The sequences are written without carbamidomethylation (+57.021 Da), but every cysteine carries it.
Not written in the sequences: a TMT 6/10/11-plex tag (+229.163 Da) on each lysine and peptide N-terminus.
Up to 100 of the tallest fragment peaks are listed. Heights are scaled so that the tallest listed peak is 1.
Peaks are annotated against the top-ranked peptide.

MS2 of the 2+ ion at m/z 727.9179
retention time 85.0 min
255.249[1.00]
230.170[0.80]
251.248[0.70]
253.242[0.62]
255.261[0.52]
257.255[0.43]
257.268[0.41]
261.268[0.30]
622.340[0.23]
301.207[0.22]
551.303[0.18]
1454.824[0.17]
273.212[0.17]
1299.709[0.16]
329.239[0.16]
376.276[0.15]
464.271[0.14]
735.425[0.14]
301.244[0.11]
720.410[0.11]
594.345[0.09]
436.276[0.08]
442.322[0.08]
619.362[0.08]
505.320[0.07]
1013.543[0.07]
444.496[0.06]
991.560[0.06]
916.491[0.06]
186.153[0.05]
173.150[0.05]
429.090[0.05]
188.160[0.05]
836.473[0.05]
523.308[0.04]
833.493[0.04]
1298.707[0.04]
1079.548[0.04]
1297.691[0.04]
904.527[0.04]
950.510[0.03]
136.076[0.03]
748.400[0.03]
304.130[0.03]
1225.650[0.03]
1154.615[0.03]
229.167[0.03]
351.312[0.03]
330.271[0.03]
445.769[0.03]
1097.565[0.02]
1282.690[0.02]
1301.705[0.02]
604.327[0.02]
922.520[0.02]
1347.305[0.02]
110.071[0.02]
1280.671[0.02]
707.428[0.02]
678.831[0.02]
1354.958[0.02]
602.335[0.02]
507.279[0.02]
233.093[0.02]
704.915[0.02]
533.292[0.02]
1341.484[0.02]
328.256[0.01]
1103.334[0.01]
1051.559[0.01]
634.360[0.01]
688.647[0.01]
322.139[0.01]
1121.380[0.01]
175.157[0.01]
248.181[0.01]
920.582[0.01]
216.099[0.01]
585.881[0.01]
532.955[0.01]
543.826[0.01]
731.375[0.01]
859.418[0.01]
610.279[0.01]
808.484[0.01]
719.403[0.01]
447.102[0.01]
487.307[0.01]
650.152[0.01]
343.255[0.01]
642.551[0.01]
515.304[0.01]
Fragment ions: {"136.08": "immonium Y", "230.17": "intact tag", "273.21": "a1", "301.21": "b1", "304.13": "YSA-H2O internal", "322.14": "YSA internal", "376.28": "y1", "436.28": "a2", "464.27": "b2", "487.31": "y2-H2O", "505.32": "y2", "523.31": "a3", "533.29": "b3-H2O", "551.30": "b3", "594.35": "a4", "602.34": "y3-NH3", "604.33": "b4-H2O", "619.36": "y3", "622.34": "b4", "707.43": "a5", "719.40": "parent-NH3++", "720.41": "y4", "735.43": "b5", "833.49": "y5", "836.47": "b6", "904.53": "y6", "922.52": "a7", "950.51": "b7", "991.56": "y7", "1051.56": "a8", "1079.55": "b8", "1154.62": "y8", "1454.82": "parent"}
Matches:
#1 AYSALTNEK (confidence 0.99)
Modified residues: only the fixed ones | Chemical formula: C59[13C]8H109N13[15N]2O20 | Calculated monoisotopic mass: 1453.8182 Da | Share of listed intensity explained: 36% | Measured neutral mass: 1453.821 Da

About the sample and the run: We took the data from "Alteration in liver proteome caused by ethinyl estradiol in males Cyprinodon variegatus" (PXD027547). The sample was prepared from Cyprinodon variegatus. Sample details: run type: fraction series; material: liver; sex: male; TMT mix: 5 ethinyl estradiol 100 ng/L pools and 5 solvent control (DMSO) pools; time: 7 days exposure. The sample was digested using trypsin. Analysis was carried out on LTQ Orbitrap Elite.